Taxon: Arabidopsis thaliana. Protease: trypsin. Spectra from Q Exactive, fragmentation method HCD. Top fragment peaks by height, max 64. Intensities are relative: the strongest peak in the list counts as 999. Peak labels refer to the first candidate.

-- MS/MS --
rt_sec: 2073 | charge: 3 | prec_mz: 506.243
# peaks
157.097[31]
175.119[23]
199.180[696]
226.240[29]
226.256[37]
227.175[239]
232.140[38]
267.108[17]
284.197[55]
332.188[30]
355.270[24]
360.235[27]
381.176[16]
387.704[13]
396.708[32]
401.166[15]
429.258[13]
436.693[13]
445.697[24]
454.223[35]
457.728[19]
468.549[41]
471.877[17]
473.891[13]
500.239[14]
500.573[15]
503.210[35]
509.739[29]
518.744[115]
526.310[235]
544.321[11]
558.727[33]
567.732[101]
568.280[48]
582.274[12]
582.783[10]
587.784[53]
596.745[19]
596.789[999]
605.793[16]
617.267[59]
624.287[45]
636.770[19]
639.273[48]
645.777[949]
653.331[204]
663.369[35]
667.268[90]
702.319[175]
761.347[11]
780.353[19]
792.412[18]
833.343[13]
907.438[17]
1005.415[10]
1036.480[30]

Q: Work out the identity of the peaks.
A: [(175.119, "y1+ +R"), (232.140, "y2+ +G"), (360.235, "y3+ +K"), (624.287, "y5+ +PS[+79.9663]"), (761.347, "y6+ +H"), (381.176, "y6++"), (445.697, "y7++ +E"), (1005.415, "y8+ +D"), (503.210, "y8++"), (567.732, "y9++ +E"), (617.267, "y10++ +V"), (645.777, "y11++ +G"), (702.319, "y12++ +L"), (468.549, "y12+++"), (227.175, "b2+ +LL"), (284.197, "b3+ +G"), (429.258, "y4-H3PO4+"), (526.310, "y5-H3PO4+"), (663.369, "y6-H3PO4+"), (332.188, "y6-H3PO4++"), (792.412, "y7-H3PO4+"), (396.708, "y7-H3PO4++"), (436.693, "y7-H2O++"), (907.438, "y8-H3PO4+"), (454.223, "y8-H3PO4++"), (1036.480, "y9-H3PO4+"), (518.744, "y9-H3PO4++"), (558.727, "y9-H2O++"), (568.280, "y10-H3PO4++"), (596.789, "y11-H3PO4++"), (636.770, "y11-H2O++"), (653.331, "y12-H3PO4++"), (199.180, "a2+"), (500.239, "precursor-H2O+++"), (157.097, "internal GV"), (267.108, "internal EH"), (401.166, "internal GVED"), (500.573, "precursor-H2O+++ 13C")]

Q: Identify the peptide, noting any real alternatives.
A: LLGVEDEHPS[+79.9663]KGR, 0.99